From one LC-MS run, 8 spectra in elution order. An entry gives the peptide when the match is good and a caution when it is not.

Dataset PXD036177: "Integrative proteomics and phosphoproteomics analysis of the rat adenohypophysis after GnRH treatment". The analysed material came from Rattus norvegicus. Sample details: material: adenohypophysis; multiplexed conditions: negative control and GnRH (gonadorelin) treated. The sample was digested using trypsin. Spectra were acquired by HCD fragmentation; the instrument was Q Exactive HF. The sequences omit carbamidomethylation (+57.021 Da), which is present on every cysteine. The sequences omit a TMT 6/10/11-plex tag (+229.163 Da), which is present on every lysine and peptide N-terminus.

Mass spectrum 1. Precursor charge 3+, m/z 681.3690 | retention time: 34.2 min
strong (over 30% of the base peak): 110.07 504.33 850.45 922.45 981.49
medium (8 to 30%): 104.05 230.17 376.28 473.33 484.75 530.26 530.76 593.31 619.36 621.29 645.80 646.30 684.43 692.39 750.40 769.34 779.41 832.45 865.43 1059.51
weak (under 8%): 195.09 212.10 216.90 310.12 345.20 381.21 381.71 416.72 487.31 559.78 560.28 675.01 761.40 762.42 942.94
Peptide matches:
  WHQTADFGSVPNPK	strong, 90%
PTMs: only the fixed ones
Molecular formula: C88[13C]8H142N22[15N]2O25
Monoisotopic mass: 2041.0787 Da
Precursor mass error: +3.2 ppm
Cleavages seen: 4 of 13
Species: Rattus norvegicus
Residues the ladder does not order: W1-D6, F7-V10, P11-N12
Fragment annotation: 110.07 immonium H, 230.17 whole tag, 376.28 y1, 473.33 y2, 484.75 b6++, 621.29 b9-H2O++, 684.43 y4

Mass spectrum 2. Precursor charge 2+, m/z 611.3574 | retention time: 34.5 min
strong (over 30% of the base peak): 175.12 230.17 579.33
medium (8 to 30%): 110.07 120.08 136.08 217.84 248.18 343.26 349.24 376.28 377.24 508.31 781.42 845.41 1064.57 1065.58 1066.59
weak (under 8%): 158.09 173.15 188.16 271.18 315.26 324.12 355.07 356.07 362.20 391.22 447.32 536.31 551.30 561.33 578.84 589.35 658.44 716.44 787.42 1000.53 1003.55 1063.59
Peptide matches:
  LLTTPYER	strong, 90%
PTMs: only the fixed ones
Molecular formula: C53[13C]4H93N12[15N]O16
Monoisotopic mass: 1220.6968 Da
Precursor mass error: +2.8 ppm
Cleavages seen: 3 of 7
Species: Rattus norvegicus
Residues the ladder does not order: L2-T4, P5-E7
Fragment annotation: 136.08 immonium Y, 158.09 y1-NH3, 175.12 y1, 230.17 whole tag, 315.26 a1, 343.26 b1, 658.44 b4

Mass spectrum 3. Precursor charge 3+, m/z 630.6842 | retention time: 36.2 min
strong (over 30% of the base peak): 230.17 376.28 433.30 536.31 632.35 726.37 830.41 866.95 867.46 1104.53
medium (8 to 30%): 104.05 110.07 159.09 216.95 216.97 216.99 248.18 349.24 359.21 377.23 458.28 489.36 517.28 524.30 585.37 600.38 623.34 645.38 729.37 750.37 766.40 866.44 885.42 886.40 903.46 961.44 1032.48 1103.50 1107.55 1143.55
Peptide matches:
  EVTCLAWRPDGK	strong, 90%
PTMs: only the fixed ones
Molecular formula: C78[13C]8H138N20[15N]2O23S
Monoisotopic mass: 1889.0235 Da
Precursor mass error: +3.8 ppm
Cleavages seen: 5 of 11
Species: Rattus norvegicus
Residues the ladder does not order: T3-R8, P9-D10
Fragment annotation: 159.09 immonium W, 230.17 whole tag, 359.21 b1, 376.28 y1, 433.30 y2, 458.28 b2, 623.34 b8++, 645.38 y4, 729.37 b10++, 766.40 y11++

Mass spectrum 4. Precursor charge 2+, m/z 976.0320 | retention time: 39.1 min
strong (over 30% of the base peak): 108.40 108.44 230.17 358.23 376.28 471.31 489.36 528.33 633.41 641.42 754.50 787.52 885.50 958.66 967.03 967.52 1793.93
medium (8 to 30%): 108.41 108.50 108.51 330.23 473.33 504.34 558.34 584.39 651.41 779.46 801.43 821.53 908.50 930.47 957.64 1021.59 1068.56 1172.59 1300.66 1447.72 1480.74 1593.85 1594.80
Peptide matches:
  QLSNEELEQFQK	very strong, 99%
PTMs: only the fixed ones
Molecular formula: C80[13C]8H141N19[15N]2O28
Monoisotopic mass: 1950.0464 Da
Precursor mass error: +1.6 ppm
Cleavages seen: 10 of 11
Species: Rattus norvegicus
Residues the ladder does not order: N4-E5
Fragment annotation: 230.17 whole tag, 330.23 a1, 358.23 b1, 376.28 y1, 471.31 b2, 504.34 y2, 558.34 b3, 651.41 y3, 779.46 y4, 801.43 b5, 908.50 y5, 930.47 b6, 967.03 precursor-H2O++, 967.52 precursor-NH3++, 1021.59 y6, 1172.59 b8, 1300.66 b9, 1447.72 b10, 1480.74 y10, 1593.85 y11

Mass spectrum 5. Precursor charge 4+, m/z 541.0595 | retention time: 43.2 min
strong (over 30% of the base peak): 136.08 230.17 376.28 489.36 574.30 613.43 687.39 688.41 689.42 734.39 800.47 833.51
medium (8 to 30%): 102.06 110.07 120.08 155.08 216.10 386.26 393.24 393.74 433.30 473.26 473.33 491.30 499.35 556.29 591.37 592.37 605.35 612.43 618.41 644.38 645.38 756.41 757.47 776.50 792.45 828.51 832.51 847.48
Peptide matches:
  NETIILANTENTELK	very strong, 99%
PTMs: only the fixed ones
Molecular formula: C88[13C]8H163N21[15N]2O32
Monoisotopic mass: 2160.2044 Da
Precursor mass error: +2.1 ppm
Cleavages seen: 7 of 14
Species: Rattus norvegicus
Residues the ladder does not order: N1-E2, L6-T12
Fragment annotation: 102.06 immonium E, 230.17 whole tag, 376.28 y1, 473.26 b2, 489.36 y2, 556.29 b3-H2O, 574.30 b3, 618.41 y3, 687.39 b4, 800.47 b5

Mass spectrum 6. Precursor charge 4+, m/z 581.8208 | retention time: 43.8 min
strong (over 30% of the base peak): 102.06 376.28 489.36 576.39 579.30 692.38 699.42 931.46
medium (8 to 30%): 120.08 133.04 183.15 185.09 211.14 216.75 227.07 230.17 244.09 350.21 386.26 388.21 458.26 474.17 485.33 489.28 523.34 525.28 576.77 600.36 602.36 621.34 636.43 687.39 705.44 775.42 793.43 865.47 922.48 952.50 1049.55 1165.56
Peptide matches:
  LEHEDPSDPQTPLIFK	strong, 90%
PTMs: only the fixed ones
Molecular formula: C100[13C]8H168N22[15N]2O32
Monoisotopic mass: 2323.2466 Da
Precursor mass error: +3.2 ppm
Cleavages seen: 4 of 15
Species: Rattus norvegicus
Residues the ladder does not order: L1-D8, P9-L13
Fragment annotation: 102.06 immonium E, 120.08 immonium F, 230.17 whole tag, 376.28 y1, 523.34 y2, 576.77 b8++, 636.43 y3, 775.42 precursor+++
Another precursor seems to contribute: YADLTEDQLPSCESLK (4+), giving 489.36 y2, 576.39 y3, 579.30 b3, 692.38 b4, 705.44 y4, 793.43 b5, 865.47 y5, 922.48 b6, 952.50 y6, 1049.55 y7, 1165.56 b8

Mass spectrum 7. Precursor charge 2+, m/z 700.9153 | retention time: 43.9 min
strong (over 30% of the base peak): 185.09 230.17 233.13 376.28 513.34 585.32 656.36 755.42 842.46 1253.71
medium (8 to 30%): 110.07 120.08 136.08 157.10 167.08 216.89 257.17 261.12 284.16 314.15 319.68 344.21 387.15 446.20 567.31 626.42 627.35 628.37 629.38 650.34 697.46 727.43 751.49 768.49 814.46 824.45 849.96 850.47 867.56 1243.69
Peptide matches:
  GTFDIYVK	weak, 60%
  ASSTQAIHK	very weak, 10%
Different peptides fit this precursor.
Fragment annotation (first sequence): 120.08 immonium F, 136.08 immonium Y, 230.17 whole tag, 376.28 y1, 650.34 b4, 751.49 y4

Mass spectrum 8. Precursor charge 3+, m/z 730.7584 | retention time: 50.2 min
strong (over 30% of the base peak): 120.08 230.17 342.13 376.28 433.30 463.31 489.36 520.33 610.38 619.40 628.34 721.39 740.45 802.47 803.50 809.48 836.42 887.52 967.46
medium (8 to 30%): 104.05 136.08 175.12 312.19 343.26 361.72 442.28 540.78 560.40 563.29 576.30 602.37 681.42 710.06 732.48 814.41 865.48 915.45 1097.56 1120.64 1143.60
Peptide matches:
  LYQHAVEYFLHAIK	strong, 85%
PTMs: only the fixed ones
Molecular formula: C100[13C]8H162N22[15N]2O24
Monoisotopic mass: 2189.2403 Da
Precursor mass error: +6.0 ppm
Cleavages seen: 4 of 13
Species: Rattus norvegicus
Residues the ladder does not order: Y2-H11
Fragment annotation: 120.08 immonium F, 136.08 immonium Y, 230.17 whole tag, 343.26 b1, 376.28 y1, 489.36 y2, 560.40 y3